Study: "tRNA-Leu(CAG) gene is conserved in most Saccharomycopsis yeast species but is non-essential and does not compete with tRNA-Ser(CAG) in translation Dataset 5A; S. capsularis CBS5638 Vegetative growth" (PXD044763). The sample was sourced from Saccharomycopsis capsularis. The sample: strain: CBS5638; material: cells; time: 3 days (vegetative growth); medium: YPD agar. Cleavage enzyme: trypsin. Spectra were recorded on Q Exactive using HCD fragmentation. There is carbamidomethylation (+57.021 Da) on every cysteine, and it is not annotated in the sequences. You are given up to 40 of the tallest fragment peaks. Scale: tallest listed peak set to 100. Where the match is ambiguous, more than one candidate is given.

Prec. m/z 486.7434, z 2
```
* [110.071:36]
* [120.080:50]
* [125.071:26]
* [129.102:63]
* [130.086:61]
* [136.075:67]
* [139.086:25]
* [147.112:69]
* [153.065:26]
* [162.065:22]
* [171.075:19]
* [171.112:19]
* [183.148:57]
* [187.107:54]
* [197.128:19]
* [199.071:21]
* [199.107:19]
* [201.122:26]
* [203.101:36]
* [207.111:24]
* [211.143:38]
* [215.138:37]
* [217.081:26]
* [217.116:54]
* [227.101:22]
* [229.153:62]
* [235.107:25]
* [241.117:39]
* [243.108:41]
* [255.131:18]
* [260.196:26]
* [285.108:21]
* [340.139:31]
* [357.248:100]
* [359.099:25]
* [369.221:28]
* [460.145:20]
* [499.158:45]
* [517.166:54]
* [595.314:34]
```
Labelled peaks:
y1: 147.11
y2: 260.20
y3: 357.25
b3: 359.10
b4: 460.15
b5: 517.17
y1-H2O: 129.10
y1-NH3: 130.09
b5-H2O: 499.16
Possible peptides:
  [Delta:H(2)C(2)]-CGDTGVPLK - 90%
PTMs: an acetaldehyde adduct on the N-terminus | Theoretical neutral mass: 971.4746 Da | Precursor mass error: -2.4 ppm | Explained intensity: 31% | Neutral mass: 971.472 Da | Order not fixed by the main ion series: C1-D3